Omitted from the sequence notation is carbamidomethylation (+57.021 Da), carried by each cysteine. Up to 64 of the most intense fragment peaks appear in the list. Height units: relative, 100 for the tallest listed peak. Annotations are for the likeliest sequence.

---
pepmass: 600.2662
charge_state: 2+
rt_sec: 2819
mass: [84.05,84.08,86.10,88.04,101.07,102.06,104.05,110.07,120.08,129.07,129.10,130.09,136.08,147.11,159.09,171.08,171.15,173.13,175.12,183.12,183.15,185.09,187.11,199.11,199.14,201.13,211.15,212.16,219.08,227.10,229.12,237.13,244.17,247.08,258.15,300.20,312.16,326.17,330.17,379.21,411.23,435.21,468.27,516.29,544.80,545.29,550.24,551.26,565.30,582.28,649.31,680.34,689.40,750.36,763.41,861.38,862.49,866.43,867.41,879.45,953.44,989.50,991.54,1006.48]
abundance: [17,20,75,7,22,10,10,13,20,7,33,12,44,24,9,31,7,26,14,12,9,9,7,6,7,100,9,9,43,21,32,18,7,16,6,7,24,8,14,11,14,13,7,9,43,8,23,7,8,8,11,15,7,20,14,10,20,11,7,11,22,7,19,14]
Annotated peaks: 84.08 (imm. K-17); 88.04 (a1); 104.05 (imm. M); 129.10 (y1-18); 130.09 (y1-17); 147.11 (y1); 159.09 (imm. W); 219.08 (a2); 247.08 (b2); 379.21 (y3); 565.30 (y5); 680.34 (y6); 866.43 (y7); 953.44 (y8)
Best hit: DMSWDSVTMK
Assignment confidence: 85%
Modified residues: none | Elemental formula: C50H78N12O18S2 | Error: +15.0 ppm | Explained intensity: 22% | Bond coverage: 6 of 9 | Neutral mass: 1198.518 Da | Cleavage: one end was not made by the enzyme | Stretches of unproven order: D1-M2, S6-V7, T8-M9

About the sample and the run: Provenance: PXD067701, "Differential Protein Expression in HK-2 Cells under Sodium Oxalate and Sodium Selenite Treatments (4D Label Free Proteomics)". The sample analysed here came from Homo sapiens. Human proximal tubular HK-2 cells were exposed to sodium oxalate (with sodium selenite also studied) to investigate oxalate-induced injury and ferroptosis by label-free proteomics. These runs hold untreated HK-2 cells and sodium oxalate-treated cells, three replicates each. Recorded for this sample: strain: HK-2; material: cells; treatment: sodium oxalate. Enzyme: trypsin. Spectra were acquired by HCD fragmentation; the instrument was Q Exactive.